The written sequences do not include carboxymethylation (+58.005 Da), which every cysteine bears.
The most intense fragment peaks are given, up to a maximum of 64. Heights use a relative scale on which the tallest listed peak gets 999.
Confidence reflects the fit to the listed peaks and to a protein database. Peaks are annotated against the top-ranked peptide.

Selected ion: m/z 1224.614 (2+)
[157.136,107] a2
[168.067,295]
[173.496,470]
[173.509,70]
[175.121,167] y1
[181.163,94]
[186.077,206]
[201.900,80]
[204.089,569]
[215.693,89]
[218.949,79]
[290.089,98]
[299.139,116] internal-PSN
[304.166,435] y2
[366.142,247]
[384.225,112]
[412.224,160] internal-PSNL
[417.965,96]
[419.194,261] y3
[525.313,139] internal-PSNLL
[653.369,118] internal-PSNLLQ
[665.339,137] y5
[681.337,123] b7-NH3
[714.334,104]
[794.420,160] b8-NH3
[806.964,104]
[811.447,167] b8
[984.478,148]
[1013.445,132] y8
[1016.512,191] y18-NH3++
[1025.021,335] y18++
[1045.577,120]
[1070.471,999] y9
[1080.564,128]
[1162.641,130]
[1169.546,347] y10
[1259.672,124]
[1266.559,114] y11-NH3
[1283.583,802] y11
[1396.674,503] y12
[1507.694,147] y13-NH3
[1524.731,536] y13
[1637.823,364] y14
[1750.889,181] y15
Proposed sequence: ALSQPSNLLQLNVGNAM[Dioxidation]FVDER [90%]
Modified residues: dioxidation on M17
Formula: C104H170N30O36S
Matched intensity: 67%
Cleavages seen: 13 of 21
Measured neutral mass: 2447.213 Da
Residues the ladder does not order: A1-Q4, P5-N7, N15-M17, F18-V19

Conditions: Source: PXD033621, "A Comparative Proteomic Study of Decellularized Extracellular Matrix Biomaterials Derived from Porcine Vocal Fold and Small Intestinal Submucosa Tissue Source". The sample was prepared from Sus scrofa. Proteins were cut into peptides with trypsin. Spectrometer: Orbitrap Fusion.